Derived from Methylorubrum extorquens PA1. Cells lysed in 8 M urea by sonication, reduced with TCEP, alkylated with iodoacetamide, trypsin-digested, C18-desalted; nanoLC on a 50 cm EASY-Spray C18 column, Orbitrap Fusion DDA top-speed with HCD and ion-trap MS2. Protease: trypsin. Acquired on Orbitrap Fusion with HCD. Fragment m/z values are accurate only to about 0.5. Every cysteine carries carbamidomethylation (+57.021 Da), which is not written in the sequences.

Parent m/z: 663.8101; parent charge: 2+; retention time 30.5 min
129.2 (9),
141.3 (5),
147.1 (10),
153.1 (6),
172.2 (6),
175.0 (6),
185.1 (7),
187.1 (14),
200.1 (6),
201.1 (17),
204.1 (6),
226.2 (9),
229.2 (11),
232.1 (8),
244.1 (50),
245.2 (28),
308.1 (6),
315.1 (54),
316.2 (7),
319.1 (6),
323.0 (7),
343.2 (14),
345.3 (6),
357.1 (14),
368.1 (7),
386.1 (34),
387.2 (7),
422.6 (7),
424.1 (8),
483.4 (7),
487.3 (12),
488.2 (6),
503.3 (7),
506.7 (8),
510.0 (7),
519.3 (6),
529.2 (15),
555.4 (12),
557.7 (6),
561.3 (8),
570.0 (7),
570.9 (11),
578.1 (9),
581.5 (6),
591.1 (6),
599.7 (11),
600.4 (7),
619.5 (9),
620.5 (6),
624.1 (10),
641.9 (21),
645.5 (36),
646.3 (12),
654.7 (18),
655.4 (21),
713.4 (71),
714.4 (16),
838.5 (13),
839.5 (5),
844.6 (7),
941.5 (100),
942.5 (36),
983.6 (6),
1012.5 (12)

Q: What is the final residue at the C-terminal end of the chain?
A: Arginine, R.

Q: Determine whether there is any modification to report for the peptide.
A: The answer is no.

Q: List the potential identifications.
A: ADQAPMPSPAEGR (prob. 0.99)

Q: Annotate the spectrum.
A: y_1 = 175.0; b_2 = 187.1; y_2 = 232.1; b_3 = 315.1; y_3-H2O = 343.2; b_4-H2O = 368.1; b_4 = 386.1; b_4 iso1 = 387.2; b_5 = 483.4; y_5 = 529.2; y_11^2 = 570.9; y_12-H2O^2 = 619.5; precursor-H2O^2 = 654.7; y_7 = 713.4; y_7 iso1 = 714.4; y_8 = 844.6; y_9 = 941.5; y_9 iso1 = 942.5; y_10 = 1012.5